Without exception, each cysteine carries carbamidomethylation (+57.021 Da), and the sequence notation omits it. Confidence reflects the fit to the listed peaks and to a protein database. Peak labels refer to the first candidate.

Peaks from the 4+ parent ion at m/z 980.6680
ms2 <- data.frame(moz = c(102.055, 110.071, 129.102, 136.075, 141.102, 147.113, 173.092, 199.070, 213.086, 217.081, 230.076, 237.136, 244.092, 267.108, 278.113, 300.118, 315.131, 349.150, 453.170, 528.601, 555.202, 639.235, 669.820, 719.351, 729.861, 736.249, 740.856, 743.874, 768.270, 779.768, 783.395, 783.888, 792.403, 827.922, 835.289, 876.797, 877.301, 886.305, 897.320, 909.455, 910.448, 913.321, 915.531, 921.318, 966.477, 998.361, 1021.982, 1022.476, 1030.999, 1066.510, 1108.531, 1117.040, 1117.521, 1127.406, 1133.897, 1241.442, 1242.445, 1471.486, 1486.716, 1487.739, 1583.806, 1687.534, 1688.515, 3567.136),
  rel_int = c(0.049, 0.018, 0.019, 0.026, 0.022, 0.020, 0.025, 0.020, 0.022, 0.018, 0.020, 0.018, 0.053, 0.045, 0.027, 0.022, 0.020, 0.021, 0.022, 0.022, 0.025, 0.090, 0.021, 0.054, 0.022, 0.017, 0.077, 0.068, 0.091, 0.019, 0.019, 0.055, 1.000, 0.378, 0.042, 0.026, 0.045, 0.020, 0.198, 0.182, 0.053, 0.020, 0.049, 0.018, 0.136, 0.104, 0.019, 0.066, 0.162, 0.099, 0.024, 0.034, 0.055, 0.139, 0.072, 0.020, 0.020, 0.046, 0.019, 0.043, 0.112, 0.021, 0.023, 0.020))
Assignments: 102.06 is immonium E, 110.07 is immonium H, 129.10 is y1-18, 136.08 is immonium Y, 147.11 is y1, 173.09 is int TA, 199.07 is int SE-18, 217.08 is int SE, 230.08 is int NN[Deamidated], 244.09 is int EN, 267.11 is b2, 278.11 is int NY, 315.13 is int AEN, 349.15 is int NYA, 453.17 is b4, 528.60 is y14(3+), 555.20 is b10-18(2+), 639.24 is b6, 736.25 is b13(2+), 743.87 is y13(2+), 768.27 is b7, 779.77 is b14(2+), 783.40 is y14-18(2+), 783.89 is y14-17(2+), 792.40 is y14(2+), 827.92 is y15(2+), 835.29 is b15-18(2+), 886.31 is b16-17(2+), 897.32 is b8, 909.46 is y16(2+), 915.53 is y8, 921.32 is b17-18(2+), 966.48 is y17(2+), 998.36 is b9, 1021.98 is y18-18(2+), 1022.48 is y18-17(2+), 1031.00 is y18(2+), 1066.51 is y19(2+), 1108.53 is y20-17(2+), 1117.04 is y20(2+), 1127.41 is b10, 1241.44 is b11, 1242.45 is b11 iso1, 1471.49 is b13, 1486.72 is y13, 1583.81 is y14
Matches:
1. HEGEGEEETENN[Deamidated]DSETAENYAPPETEDVSNRNVVK: tentative
2. HEGEGEEETEN[Deamidated]NDSETAENYAPPETEDVSNRNVVK: doubtful
Protein's organism: Homo sapiens | Observed mass: 3918.643 Da

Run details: Source organism: Homo sapiens. Sample conditions: material: ejaculated spermatozoa. The data were collected using HCD fragmentation.